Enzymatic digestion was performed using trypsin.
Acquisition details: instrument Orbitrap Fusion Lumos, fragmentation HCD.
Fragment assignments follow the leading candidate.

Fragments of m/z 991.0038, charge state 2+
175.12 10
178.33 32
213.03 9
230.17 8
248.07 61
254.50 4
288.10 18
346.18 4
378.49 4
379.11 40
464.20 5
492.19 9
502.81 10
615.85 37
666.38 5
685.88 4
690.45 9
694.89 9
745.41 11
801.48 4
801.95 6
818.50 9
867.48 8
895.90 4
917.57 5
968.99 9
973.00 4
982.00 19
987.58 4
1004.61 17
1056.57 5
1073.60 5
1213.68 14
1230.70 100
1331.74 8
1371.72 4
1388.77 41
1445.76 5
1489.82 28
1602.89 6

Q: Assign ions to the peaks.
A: 175.12 -> y1, 690.45 -> y4, 818.50 -> y5, 917.57 -> y6, 1004.61 -> y7, 1230.70 -> y9, 615.85 -> y9++, 1331.74 -> y10, 666.38 -> y10++, 1388.77 -> y11, 694.89 -> y11++, 1489.82 -> y12, 745.41 -> y12++, 1602.89 -> y13, 801.95 -> y13++, 867.48 -> y14++, 248.07 -> b2, 379.11 -> b3, 492.19 -> b4, 801.48 -> y5-NH3, 987.58 -> y7-NH3, 1213.68 -> y9-NH3, 685.88 -> y11-H2O++, 464.20 -> a4, 982.00 -> parent-H2O++, 346.18 -> int(MLT), 230.17 -> cleaved tag

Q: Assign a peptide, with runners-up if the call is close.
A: SC(cam)MLTGTPESVQSAK(tmt)R, probability 99%